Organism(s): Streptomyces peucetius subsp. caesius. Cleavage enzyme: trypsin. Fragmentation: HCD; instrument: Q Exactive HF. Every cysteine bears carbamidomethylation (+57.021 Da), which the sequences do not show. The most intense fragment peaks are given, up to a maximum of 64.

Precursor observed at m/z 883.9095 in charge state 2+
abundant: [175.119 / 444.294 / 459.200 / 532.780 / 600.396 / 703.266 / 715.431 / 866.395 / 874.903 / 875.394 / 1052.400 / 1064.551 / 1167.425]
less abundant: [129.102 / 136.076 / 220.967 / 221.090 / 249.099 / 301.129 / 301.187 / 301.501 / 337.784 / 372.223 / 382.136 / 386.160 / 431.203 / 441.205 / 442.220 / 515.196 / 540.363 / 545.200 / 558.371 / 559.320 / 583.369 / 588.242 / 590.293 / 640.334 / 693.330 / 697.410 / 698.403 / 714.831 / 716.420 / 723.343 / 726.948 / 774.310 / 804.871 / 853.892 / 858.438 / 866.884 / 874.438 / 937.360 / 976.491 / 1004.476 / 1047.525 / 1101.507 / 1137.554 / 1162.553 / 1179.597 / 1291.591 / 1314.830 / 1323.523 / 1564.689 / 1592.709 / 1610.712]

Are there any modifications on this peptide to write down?
No, none.

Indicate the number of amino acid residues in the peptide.
Residue count: 15.

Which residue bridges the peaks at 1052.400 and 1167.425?
Taking the difference yields 115.025, in agreement with aspartate (D), residue mass 115.027.

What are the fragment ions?
136.076: imm(Y), 175.119: y1, 301.129: int YH, 382.136: int HED, 431.203: a4, 444.294: y4, 459.200: b4, 532.780: y9(2+), 545.200: int YHED, 583.369: y5-17, 588.242: b5, 590.293: y10(2+), 600.396: y5, 697.410: y6-18, 698.403: y6-17, 703.266: b6, 714.831: y12-17(2+), 715.431: y6, 723.343: y12(2+), 774.310: b7, 804.871: y13(2+), 874.903: prec-18(2+), 875.394: prec-17(2+), 937.360: b8, 976.491: y8-17, 1047.525: y9-17, 1052.400: b9, 1064.551: y9, 1162.553: y10-17, 1167.425: b10, 1291.591: y11-17, 1323.523: b11, 1592.709: b14

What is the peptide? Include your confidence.
#1 SAYHEDAYDDRGVIR | 0.99